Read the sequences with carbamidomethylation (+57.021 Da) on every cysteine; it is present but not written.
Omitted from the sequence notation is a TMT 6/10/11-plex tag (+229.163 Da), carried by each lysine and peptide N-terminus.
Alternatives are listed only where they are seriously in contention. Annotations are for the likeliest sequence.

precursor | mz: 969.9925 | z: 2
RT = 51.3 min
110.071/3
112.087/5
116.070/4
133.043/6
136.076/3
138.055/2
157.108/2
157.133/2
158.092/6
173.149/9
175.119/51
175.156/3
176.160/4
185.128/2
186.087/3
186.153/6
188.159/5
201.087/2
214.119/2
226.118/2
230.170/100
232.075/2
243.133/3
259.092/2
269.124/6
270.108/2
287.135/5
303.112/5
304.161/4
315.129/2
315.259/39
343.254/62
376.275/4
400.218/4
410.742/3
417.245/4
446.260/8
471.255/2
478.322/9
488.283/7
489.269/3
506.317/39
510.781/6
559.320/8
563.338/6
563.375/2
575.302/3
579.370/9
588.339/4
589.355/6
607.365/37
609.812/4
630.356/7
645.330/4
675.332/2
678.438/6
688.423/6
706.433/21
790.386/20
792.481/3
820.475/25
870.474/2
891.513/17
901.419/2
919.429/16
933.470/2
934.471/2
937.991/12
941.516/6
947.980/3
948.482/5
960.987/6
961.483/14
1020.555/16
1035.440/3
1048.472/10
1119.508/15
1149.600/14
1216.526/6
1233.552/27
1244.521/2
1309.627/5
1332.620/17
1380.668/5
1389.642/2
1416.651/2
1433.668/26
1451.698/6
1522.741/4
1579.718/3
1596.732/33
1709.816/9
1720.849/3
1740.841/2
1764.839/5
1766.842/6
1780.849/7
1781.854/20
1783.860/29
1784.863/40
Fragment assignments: 175.119 y1; 304.161 y2; 417.245 y3; 488.283 y4; 559.320 y5; 630.356 y6; 790.386 y7; 919.429 y8; 1048.472 y9; 1119.508 y10; 1233.552 y11; 1332.620 y12; 1433.668 y13; 1596.732 y14; 343.254 b1; 506.317 b2; 607.365 b3; 706.433 b4; 820.475 b5; 891.513 b6; 1020.555 b7; 1149.600 b8; 1309.627 b9; 1380.668 b10; 1451.698 b11; 1522.741 b12; 157.108 y1-H2O; 158.092 y1-NH3; 287.135 y2-NH3; 400.218 y3-NH3; 471.255 y4-NH3; 901.419 y8-H2O; 1216.526 y11-NH3; 1416.651 y13-NH3; 1579.718 y14-NH3; 589.355 b3-H2O; 688.423 b4-H2O; 315.259 a1; 478.322 a2; 579.370 a3; 678.438 a4; 792.481 a5; 960.987 precursor-H2O 2+; 961.483 precursor-NH3 2+; 157.133 int(AL-CO); 185.128 int(AL); 186.087 int(NA); 201.087 int(AE); 214.119 int(VN); 232.075 int(CA); 243.133 int(LE); 259.092 int(EE); 303.112 int(CAA); 315.129 int(NAE); 112.087 R-NH3 immonium; 133.043 C(cam) immonium; 136.076 Y immonium; 230.170 whole tag
Best hit: LYTVNAEECAAALER (confidence 99%)
Formula: C80[13C]4H136N21[15N]O28S
Precursor error: -0.8 ppm
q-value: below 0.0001
Neutral mass: 1937.970 Da
Order taken from the database: none

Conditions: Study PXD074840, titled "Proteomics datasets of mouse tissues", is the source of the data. The sample under study is from Mus musculus. Digestion enzyme: trypsin. Fragment spectra were generated by HCD and measured on Orbitrap Exploris 240.